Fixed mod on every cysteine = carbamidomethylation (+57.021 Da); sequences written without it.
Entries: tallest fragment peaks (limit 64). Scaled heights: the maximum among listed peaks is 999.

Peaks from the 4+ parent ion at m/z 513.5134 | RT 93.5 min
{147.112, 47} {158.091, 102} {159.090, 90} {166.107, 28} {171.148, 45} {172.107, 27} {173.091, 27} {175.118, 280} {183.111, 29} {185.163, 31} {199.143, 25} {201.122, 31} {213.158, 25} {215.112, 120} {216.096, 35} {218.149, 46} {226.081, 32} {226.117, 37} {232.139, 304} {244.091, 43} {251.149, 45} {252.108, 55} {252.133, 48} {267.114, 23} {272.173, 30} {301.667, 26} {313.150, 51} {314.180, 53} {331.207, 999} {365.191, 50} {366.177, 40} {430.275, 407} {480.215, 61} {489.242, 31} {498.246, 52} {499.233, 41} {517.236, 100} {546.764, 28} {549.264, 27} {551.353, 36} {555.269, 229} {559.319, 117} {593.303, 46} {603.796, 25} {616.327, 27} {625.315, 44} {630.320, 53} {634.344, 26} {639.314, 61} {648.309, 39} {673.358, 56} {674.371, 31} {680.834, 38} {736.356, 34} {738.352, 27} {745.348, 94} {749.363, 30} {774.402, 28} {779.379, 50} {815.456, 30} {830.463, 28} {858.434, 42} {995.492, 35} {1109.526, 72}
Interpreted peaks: 175.118: y(1) +R; 232.139: y(2) +G; 331.207: y(3) +V; 166.107: y(3)^2+; 430.275: y(4) +V; 559.319: y(5) +E; 673.358: y(6) +N; 774.402: y(7) +T; 517.236: b(4); 630.320: b(5) +I; 745.348: b(6) +D; 858.434: b(7) +I; 995.492: b(8) +H; 498.246: b(8)^2+; 1109.526: b(9) +N; 555.269: b(9)^2+; 603.796: b(10)^2+ +P; 639.314: b(11)^2+ +A; 158.091: y(1)-NH3; 215.112: y(2)-NH3; 314.180: y(3)-NH3; 313.150: b(3)-H2O; 499.233: b(4)-H2O; 489.242: b(8)-H2O^2+; 680.834: b(12)-H2O^2+; 738.352: b(13)-NH3^2+; 171.148: int. VV-CO; 173.091: int. AT; 199.143: int. VV; 216.096: int. TN; 226.081: int. NE-H2O; 244.091: int. NE; 251.149: int. IH; 252.108: int. HN; 365.191: int. IHN; 366.177: int. DIH; 480.215: int. DIHN; 159.090: imm W
Putative peptide: SDKWIDIHNPATNEVVGR (99%)
Modified residues: none
Formula: C89H139N27O29
Error: +0.6 ppm
Explained intensity: 82%
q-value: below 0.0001
Protein: Methylmalonate-semialdehyde/malonate-semialdehyde dehydrogenase [acylating], mitochondrial (Aldh6a1, Q9EQ20)
Protein positions: 53-70
Residues whose order the peaks leave open: S1-W4

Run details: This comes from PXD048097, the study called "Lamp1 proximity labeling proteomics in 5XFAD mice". Material from Mus musculus was analysed. Experimental condition: treatment: proximity labeling with Lamp1 bait. The proteins were cleaved with trypsin. MS/MS on Q Exactive, fragmentation by HCD.